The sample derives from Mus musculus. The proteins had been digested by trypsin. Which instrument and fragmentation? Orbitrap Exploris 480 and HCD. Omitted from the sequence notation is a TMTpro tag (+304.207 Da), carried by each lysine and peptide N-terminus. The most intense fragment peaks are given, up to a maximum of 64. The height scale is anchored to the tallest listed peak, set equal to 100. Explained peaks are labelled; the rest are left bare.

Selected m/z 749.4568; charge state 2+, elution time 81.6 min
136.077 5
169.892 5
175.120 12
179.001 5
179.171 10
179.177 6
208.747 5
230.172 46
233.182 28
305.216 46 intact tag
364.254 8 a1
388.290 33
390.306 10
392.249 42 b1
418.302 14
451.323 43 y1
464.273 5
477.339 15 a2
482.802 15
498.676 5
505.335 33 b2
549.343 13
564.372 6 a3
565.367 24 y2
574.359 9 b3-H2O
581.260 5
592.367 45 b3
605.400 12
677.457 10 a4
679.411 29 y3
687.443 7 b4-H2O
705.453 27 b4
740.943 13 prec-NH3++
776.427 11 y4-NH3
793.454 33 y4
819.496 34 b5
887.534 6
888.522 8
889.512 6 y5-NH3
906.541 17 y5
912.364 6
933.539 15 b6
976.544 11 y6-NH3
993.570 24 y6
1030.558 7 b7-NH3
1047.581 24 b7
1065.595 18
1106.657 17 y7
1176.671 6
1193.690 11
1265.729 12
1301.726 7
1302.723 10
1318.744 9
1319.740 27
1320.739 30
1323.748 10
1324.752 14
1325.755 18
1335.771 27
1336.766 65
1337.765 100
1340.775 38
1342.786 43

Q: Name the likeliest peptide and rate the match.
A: SLSLNNNK
Estimated confidence: 99%